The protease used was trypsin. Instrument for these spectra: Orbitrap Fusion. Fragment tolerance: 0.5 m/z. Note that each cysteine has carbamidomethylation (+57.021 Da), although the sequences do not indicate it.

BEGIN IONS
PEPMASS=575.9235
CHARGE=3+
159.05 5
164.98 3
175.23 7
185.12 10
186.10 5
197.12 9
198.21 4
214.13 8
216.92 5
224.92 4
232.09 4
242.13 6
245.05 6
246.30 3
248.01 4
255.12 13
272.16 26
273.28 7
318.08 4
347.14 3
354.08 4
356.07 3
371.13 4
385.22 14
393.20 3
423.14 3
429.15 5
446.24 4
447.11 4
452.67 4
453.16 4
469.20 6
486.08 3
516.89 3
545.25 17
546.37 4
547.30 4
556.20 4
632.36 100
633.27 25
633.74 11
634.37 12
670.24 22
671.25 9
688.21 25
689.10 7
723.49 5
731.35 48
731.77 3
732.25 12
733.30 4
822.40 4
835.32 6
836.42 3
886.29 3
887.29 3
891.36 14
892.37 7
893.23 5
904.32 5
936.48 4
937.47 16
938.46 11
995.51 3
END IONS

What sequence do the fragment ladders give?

The precursor ion (m/z 575.9235, charge 3+) has a neutral mass of 1724.749 Da.

y series read C-terminus first; origin at water plus a proton (19.018):
y1 175.23: +156.21 = R
y2 272.16: +96.93 = P
y3 385.22: +113.06 = L/I
y4 545.25: +160.03 = C(+57.02)
y5 632.36: +87.11 = S
y6 731.35: +98.99 = V
y7 891.36: +160.01 = C(+57.02)
The whole peptide (MH+) lies 834.40 above the last y ion, matching a gap of unknown composition

b series, N-terminal residue first, counted from a proton (1.007):
b2 242.13: +241.12 = maybe K/Q + L/I; order not shown
b3 371.13: +129.00 = E
b ion 688.21: +317.08 = maybe M + W; order not shown
b ion 835.32: +147.11 = F

From these steps alone: [241.12]E[317.08]FCVSCLPR. I and L are not distinguished.

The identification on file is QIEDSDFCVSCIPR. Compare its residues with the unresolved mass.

QI accounts for the 241.12 gap (calc. 241.143).
DSD accounts for the 317.08 gap (calc. 317.086).
The peptide's calculated mass is 1724.750 Da.

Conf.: 0.99
Ions assigned:
175.23  y1
214.13  a2
242.13  b2
255.12  y2-NH3
272.16  y2
371.13  b3
385.22  y3
446.24  y7(2+)
469.20  b4-NH3
545.25  y4
546.37  y4 M+1
556.20  b5-NH3
632.36  y5
633.27  y5 M+1
670.24  b6-H2O
688.21  b6
689.10  b6 M+1
731.35  y6
835.32  b7
836.42  b7 M+1
891.36  y7
892.37  y7 M+1